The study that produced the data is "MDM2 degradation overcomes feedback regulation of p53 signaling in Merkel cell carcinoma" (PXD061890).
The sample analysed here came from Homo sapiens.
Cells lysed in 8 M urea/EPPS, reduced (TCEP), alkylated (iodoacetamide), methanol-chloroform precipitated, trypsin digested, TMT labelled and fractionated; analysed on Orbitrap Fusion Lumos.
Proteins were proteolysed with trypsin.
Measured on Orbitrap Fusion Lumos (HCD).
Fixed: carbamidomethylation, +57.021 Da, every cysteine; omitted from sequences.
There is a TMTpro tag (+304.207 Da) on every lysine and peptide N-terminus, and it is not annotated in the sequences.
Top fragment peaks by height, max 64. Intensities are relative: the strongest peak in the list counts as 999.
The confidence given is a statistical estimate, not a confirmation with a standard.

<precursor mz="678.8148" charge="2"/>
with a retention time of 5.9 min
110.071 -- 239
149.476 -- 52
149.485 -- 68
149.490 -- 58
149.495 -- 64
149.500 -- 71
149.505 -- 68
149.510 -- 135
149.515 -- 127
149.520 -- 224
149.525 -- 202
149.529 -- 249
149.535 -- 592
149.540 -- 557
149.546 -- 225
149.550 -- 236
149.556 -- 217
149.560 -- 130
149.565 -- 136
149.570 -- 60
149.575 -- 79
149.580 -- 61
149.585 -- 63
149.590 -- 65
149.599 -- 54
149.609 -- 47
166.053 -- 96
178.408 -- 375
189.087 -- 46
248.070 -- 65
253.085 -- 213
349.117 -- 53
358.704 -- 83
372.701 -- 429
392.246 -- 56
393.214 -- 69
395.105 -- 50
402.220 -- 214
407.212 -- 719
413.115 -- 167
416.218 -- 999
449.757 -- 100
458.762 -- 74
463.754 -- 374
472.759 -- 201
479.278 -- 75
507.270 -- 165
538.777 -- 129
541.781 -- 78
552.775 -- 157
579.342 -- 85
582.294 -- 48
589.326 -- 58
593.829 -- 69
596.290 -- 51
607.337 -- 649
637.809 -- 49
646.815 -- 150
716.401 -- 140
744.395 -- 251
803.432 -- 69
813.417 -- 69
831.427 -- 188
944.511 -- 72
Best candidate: SSQHSLCSM(ox), 99%
Modifications: oxidation on M9
Theoretical neutral mass: 1355.6134 Da
Cleavages seen: 8 of 8
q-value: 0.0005
Source protein: Unconventional myosin-XVIIIa (MYO18A, Q92614)
Residues: 777-785
Protein's organism: Homo sapiens
Precursor neutral mass: 1355.615 Da
Peptide ends: one end was not made by the enzyme
Identified fragments: immonium H (110.071) | y1 (166.053) | y2-CH4SO (189.087) | internal CS (248.070) | y2 (253.085) | y3-CH4SO (349.117) | b4²⁺ (372.701) | b1 (392.246) | y3-H2O (395.105) | b5-H2O²⁺ (407.212) | y3 (413.115) | b5²⁺ (416.218) | b6-H2O²⁺ (463.754) | b6²⁺ (472.759) | b2 (479.278) | b7²⁺ (552.775) | a3 (579.342) | b3-H2O (589.326) | b8²⁺ (596.290) | b3 (607.337) | precursor-CH4SO²⁺ (646.815) | a4 (716.401) | b4 (744.395) | a5 (803.432) | b5-H2O (813.417) | b5 (831.427) | b6 (944.511)